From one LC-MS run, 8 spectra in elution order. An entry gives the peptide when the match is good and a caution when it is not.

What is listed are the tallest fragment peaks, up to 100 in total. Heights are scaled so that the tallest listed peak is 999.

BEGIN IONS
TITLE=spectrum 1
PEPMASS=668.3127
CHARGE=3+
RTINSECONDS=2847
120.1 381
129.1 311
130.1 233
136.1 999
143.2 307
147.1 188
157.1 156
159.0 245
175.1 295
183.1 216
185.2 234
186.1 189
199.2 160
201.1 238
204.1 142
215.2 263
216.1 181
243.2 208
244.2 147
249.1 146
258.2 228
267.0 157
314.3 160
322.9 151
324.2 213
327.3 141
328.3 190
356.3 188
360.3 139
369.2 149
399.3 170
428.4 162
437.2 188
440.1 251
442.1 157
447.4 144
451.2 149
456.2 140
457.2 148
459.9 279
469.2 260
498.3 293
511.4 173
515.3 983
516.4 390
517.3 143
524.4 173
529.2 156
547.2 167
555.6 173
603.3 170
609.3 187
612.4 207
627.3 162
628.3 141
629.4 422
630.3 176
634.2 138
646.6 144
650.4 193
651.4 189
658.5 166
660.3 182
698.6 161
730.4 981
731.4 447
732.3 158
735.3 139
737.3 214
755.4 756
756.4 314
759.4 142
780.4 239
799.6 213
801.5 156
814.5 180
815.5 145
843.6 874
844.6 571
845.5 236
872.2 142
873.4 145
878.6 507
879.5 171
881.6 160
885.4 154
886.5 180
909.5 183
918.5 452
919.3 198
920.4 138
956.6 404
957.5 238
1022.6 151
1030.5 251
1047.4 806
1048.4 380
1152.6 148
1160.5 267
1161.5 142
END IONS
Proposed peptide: EH[+57.0215]SDTQYEILTNPGWR 20%; alternatively EHSD[+57.0215]TQYEILTNPGWR 10%; alternatively [+57.0215]-EHSDTQYEILTNPGWR 5%
The site of the modification is ambiguous.
Precursor neutral mass: 2001.916 Da
What each peak is (best match): 175.1 y1+; 515.3 y4+; 629.4 y5+; 730.4 y6+; 843.6 y7+; 956.6 y8+; 324.2 b2+; 627.3 b5+; 314.3 b5++; 755.4 b6+; 918.5 b7+; 459.9 b7++; 1047.4 b8+; 524.4 b8++; 1160.5 b9+; 609.3 b5-H2O+; 136.1 imm. Y; 159.0 imm. W; 516.4 y4+ M+1; 630.3 y5+ M+1; 731.4 y6+ M+1; 756.4 b6+ M+1; 844.6 y7+ M+1; 919.3 b7+ M+1; 957.5 y8+ M+1; 1048.4 b8+ M+1; 1161.5 b9+ M+1

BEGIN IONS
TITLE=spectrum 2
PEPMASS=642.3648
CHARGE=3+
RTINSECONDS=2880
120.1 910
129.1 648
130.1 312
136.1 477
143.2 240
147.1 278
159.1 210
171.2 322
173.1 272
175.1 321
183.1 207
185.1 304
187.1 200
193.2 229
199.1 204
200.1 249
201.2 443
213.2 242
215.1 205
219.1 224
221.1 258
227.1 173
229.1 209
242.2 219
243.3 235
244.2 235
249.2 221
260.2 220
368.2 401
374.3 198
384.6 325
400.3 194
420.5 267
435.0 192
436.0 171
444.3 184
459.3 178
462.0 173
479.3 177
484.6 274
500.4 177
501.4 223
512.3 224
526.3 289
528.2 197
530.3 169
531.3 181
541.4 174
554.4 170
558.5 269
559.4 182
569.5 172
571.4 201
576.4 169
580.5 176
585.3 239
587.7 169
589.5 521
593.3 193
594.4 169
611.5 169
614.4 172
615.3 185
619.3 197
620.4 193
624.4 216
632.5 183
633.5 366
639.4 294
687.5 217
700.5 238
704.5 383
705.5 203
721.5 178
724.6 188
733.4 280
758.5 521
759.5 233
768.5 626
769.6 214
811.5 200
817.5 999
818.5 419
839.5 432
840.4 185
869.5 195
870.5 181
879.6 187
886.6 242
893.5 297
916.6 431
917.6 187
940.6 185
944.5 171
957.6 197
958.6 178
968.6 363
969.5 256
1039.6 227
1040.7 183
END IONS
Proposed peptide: no reliable match
Precursor neutral mass: 1924.073 Da

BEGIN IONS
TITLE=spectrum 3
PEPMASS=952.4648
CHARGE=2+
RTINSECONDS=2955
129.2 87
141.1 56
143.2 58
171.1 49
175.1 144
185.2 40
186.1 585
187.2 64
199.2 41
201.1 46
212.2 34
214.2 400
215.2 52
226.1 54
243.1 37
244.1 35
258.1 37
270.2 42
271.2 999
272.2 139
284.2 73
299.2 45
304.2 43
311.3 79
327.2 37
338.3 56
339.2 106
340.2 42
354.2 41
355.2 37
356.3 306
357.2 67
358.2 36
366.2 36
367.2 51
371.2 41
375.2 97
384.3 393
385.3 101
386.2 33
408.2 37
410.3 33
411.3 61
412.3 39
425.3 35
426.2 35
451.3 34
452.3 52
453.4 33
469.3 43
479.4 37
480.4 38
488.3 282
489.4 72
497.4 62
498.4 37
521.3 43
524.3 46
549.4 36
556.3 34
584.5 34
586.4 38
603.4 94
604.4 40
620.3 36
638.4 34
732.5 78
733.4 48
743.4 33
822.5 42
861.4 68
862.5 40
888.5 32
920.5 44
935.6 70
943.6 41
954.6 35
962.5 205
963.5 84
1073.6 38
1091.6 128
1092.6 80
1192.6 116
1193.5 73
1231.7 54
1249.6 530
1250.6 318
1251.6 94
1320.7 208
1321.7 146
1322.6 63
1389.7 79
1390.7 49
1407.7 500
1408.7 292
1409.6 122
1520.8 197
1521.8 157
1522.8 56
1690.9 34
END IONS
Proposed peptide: [+57.0215]-GVGIISAGTETEEDIAER 70%
Precursor neutral mass: 1902.915 Da
What each peak is: 175.1 y1+; 304.2 y2+; 375.2 y3+; 488.3 y4+; 603.4 y5+; 732.5 y6+; 861.4 y7+; 962.5 y8+; 1091.6 y9+; 1192.6 y10+; 1249.6 y11+; 1320.7 y12+; 1407.7 y13+; 1520.8 y14+; 1690.9 y16+; 214.2 b2+; 271.2 b3+; 384.3 b4+; 497.4 b5+; 584.5 b6+; 586.4 y5-NH3+; 1073.6 y9-H2O+; 1231.7 y11-H2O+; 1389.7 y13-H2O+; 366.2 b4-H2O+; 479.4 b5-H2O+; 186.1 a2+; 243.1 a3+; 356.3 a4+; 469.3 a5+; 556.3 a6+; 943.6 p-H2O++; 385.3 b4+ M+1; 489.4 y4+ M+1; 604.4 y5+ M+1; 733.4 y6+ M+1; 862.5 y7+ M+1; 963.5 y8+ M+1; 1092.6 y9+ M+1; 1193.5 y10+ M+1; 1250.6 y11+ M+1; 1321.7 y12+ M+1; 1408.7 y13+ M+1; 1521.8 y14+ M+1

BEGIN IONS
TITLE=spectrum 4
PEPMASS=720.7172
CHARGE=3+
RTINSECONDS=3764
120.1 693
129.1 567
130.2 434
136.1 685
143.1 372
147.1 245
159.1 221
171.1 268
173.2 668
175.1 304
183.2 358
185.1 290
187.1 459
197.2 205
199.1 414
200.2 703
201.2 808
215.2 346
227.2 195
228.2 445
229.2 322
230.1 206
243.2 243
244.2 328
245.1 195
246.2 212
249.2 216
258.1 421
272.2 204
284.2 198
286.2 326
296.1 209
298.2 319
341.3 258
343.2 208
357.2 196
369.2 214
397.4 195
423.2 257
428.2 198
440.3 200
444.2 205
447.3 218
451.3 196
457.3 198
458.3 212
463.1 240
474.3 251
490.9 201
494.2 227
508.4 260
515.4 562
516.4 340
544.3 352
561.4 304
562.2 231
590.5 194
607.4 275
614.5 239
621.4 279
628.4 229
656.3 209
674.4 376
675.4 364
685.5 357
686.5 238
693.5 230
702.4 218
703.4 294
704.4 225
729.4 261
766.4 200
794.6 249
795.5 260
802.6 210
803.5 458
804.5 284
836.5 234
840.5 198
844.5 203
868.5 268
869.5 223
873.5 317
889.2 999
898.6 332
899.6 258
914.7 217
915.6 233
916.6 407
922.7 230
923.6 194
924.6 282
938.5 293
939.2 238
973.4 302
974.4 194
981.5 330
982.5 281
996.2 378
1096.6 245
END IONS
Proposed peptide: LTTVEQEKSNLLELWEAR as its M+1 isotope 98%
Bonds covered: 10 of 17
Precursor neutral mass: 2159.130 Da (M+1 peak)
What each peak is: 175.1 y1+; 246.2 y2+; 561.4 y4+; 674.4 y5+; 803.5 y6+; 916.6 y7+; 515.4 y8++; 922.7 y15++; 973.4 y16++; 215.2 b2+; 544.3 b5+; 228.2 y2-H2O+; 357.2 y3-H2O+; 197.2 b2-H2O+; 298.2 b3-H2O+; 187.1 a2+; 159.1 imm. W; 804.5 y6+ M+1

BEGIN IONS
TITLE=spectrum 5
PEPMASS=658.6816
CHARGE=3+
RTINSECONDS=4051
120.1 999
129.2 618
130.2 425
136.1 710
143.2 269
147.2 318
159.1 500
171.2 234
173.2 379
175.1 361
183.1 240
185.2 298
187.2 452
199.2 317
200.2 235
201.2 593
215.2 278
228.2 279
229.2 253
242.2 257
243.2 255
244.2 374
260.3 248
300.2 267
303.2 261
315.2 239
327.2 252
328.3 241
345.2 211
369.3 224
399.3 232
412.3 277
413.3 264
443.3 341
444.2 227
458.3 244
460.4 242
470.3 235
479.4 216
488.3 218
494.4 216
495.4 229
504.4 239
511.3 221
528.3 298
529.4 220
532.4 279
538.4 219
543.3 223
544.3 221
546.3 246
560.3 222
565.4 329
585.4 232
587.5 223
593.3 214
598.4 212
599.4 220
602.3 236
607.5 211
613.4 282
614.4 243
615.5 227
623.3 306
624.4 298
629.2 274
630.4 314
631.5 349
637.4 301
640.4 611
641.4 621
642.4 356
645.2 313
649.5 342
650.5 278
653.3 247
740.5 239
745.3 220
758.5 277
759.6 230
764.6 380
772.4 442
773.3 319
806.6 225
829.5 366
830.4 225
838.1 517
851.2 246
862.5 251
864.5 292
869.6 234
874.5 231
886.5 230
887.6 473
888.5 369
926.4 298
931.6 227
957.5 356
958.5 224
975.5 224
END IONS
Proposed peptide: SSANAPDASSLSLNERILK as its M+1 isotope 99%
Bonds covered: 7 of 18
Precursor neutral mass: 1973.023 Da (M+1 peak)
What each peak is: 147.2 y1+; 260.3 y2+; 543.3 y9++; 630.4 y11++; 864.5 y16++; 175.1 b2+; 528.3 b6+; 129.2 y1-H2O+; 242.2 y2-H2O+; 649.5 b14-H2O++; 772.4 y6+ or y14++

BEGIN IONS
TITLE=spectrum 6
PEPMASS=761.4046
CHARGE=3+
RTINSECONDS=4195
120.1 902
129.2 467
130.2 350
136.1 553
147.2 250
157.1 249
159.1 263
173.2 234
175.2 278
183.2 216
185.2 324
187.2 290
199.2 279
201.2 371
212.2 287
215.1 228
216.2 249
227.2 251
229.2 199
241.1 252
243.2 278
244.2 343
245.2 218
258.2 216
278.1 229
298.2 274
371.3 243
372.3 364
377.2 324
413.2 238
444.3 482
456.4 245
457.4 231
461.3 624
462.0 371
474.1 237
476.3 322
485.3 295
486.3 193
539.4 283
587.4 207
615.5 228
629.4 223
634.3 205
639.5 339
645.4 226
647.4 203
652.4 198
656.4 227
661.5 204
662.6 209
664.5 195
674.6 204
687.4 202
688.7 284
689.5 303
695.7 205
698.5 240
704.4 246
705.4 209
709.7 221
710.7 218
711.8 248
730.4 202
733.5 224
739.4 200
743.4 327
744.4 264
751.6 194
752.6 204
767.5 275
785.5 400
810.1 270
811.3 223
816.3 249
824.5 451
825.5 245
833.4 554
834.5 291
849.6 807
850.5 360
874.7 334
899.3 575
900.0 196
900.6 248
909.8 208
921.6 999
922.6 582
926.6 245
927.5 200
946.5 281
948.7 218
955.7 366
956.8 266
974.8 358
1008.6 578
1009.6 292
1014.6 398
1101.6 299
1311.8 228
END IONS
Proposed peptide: [+57.0215]-YGVVLDEISQLSPPEVQPVR 65%
Precursor neutral mass: 2281.192 Da
What each peak is: 175.2 y1+; 371.3 y3+; 824.5 y7+; 921.6 y8+; 461.3 y8++; 1008.6 y9+; 278.1 b2+; 377.2 b3+; 476.3 b4+; 704.4 b6+; 833.4 b7+; 946.5 b8+; 157.1 y1-H2O+; 136.1 imm. Y; 825.5 y7+ M+1; 834.5 b7+ M+1; 922.6 y8+ M+1; 1009.6 y9+ M+1

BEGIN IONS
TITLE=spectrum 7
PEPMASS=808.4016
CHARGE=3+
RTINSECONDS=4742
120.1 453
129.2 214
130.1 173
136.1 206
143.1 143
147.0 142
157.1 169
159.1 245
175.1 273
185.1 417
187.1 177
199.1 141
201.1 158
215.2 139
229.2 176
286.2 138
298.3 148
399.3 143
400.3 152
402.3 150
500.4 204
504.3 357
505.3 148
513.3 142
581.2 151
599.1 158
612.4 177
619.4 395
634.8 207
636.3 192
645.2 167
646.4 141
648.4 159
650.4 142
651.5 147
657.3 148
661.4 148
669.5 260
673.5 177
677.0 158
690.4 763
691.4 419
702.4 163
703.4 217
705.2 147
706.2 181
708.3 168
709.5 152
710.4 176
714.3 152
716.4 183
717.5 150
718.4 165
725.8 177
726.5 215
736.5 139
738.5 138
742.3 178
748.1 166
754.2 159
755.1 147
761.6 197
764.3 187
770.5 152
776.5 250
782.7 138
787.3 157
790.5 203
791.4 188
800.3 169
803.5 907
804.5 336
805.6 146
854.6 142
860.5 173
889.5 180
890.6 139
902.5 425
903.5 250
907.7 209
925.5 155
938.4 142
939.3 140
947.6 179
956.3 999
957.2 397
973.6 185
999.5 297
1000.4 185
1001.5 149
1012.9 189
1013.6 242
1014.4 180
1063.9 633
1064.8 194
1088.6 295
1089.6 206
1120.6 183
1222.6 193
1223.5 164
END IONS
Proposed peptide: LAITNPTADTSDIDAVIADLSER, carrying a sodium ion in place of a proton (+21.982 Da) at an undetermined site 90%
Precursor neutral mass: 2422.183 Da
What each peak is: 175.1 y1+; 504.3 y4+; 619.4 y5+; 690.4 y6+; 803.5 y7+; 902.5 y8+; 973.6 y9+; 1088.6 y10+; 907.7 y17++; 956.3 y18++; 1063.9 y20++; 185.1 b2+; 298.3 b3+; 399.3 b4+; 513.3 b5+; 1222.6 b12+; 761.6 b15++; 157.1 y1-H2O+ or a2+; 505.3 y4+ M+1; 691.4 y6+ M+1; 804.5 y7+ M+1; 903.5 y8+ M+1; 1089.6 y10+ M+1; 1223.5 b12+ M+1

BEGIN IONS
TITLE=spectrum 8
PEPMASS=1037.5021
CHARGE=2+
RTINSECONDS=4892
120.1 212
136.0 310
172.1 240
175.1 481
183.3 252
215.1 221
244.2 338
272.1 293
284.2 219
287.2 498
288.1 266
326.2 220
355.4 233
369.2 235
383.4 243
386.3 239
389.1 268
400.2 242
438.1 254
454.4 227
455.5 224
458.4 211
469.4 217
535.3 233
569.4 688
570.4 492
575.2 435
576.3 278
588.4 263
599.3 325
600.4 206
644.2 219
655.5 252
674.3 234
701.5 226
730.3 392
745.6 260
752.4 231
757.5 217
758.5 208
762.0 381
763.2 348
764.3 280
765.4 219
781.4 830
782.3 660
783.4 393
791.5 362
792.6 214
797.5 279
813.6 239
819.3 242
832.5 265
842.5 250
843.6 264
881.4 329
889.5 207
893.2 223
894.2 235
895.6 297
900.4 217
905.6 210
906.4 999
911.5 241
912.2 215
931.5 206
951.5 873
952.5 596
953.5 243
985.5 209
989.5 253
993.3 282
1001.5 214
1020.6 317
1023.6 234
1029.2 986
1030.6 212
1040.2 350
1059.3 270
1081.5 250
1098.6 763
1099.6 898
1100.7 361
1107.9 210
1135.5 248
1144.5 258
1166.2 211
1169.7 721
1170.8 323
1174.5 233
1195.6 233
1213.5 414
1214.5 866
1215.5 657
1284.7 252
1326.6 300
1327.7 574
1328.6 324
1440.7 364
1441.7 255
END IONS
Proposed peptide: NGDVFTLLDFGLPDSGSYR as its M+1 isotope 99%
Bonds covered: 10 of 18
Precursor neutral mass: 2072.990 Da (M+1 peak)
What each peak is: 175.1 y1+; 569.4 y5+; 781.4 y7+; 951.5 y9+; 1098.6 y10+; 1213.5 y11+; 1326.6 y12+; 894.2 y16++; 172.1 b2+; 287.2 b3+; 386.3 b4+; 1081.5 y10-NH3+; 1195.6 y11-H2O+; 369.2 b4-NH3+; 730.3 b7-NH3+; 842.5 b8-H2O+; 843.6 b8-NH3+; 832.5 a8+; 120.1 imm. F; 136.0 imm. Y; 952.5 y9+ M+1

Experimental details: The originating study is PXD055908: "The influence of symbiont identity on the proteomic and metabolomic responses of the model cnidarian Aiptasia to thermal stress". The sample material stems from Exaiptasia diaphana. Proteolysis: trypsin. Instrument: Orbitrap Fusion Lumos (fragmentation by HCD). Low-resolution MS/MS; allow 0.5 m/z on fragment masses.